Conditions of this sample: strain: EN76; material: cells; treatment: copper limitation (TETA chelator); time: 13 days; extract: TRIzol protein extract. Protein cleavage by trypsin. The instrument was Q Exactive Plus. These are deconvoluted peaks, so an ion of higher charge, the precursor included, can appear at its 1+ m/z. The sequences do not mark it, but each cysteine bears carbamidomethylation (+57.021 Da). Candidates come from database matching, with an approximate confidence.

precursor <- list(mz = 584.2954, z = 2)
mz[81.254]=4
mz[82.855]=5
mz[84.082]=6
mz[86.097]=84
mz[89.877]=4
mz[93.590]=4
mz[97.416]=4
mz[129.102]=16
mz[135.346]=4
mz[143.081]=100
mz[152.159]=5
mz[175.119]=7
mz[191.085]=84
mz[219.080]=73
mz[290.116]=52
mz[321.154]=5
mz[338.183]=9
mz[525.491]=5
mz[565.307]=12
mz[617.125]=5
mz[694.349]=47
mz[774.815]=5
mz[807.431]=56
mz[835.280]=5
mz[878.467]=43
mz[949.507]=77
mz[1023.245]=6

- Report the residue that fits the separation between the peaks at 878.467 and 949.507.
  The step is 71.040; alanine (A) has residue mass 71.037 and matches it.

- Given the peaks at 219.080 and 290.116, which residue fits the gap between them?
  A residue mass of 71.037, that of alanine (A), matches the observed gap of 71.036.

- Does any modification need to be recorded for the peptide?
  No, none.

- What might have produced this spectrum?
  SMAAIENIYR
Reliability: very strong, 99%

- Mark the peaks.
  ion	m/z
y1	175.119
y2	338.183
y4	565.307
y5	694.349
y6	807.431
y7	878.467
y8	949.507
b2	219.080
b3	290.116
y2-NH3	321.154
a2	191.085
int. AA	143.081
L/I immonium	86.097

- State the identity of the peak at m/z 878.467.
  Identity of m/z 878.467: y7 - the last 7 residues (AIENIYR), charge 1+.

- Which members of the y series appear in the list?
  y1, y2, y4, y5, y6, y7 and y8.

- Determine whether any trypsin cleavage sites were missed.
  Missed sites: 0.

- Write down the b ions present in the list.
  b2 and b3.